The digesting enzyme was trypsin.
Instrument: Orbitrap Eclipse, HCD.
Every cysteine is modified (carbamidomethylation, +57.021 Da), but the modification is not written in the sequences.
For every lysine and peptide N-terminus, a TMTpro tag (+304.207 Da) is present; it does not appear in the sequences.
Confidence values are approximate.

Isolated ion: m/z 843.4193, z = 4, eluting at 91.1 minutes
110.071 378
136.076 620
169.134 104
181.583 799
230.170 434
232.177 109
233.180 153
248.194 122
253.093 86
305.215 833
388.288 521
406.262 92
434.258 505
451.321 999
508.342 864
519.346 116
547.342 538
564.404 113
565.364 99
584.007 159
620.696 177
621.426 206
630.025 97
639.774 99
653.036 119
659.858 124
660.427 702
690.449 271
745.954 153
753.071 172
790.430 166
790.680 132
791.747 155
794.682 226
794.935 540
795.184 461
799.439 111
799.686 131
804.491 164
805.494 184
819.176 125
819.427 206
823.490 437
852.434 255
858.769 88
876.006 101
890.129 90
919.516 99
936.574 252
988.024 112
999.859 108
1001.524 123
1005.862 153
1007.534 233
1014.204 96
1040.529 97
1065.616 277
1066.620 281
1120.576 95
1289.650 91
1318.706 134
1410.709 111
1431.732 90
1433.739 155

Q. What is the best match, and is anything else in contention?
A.
1. EIIYLEHDKHS[Phospho]QGDDNS[Phospho]LGK - confident, 99%

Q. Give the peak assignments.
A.
110.071: imm(H)
136.076: imm(Y)
253.093: internal HD
305.215: whole tag
406.262: a_1+
434.258: b_1+
451.321: y_1+
508.342: y_2+
519.346: a_2+
547.342: b_2+
584.007: b_9+++
621.426: y_3+
660.427: b_3+
690.449: y_4-H3PO4+
804.491: y_5-H3PO4+
823.490: b_4+
919.516: y_6-H3PO4+
936.574: b_5+
1065.616: b_6+
1066.620: b_6+ iso1

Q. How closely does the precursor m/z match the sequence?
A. We calculate m/z 843.4189, so the error is +0.5 ppm.

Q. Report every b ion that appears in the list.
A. b1, b2, b3, b4, b5, b6 and b9.

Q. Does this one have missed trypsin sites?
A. 1, namely after K9.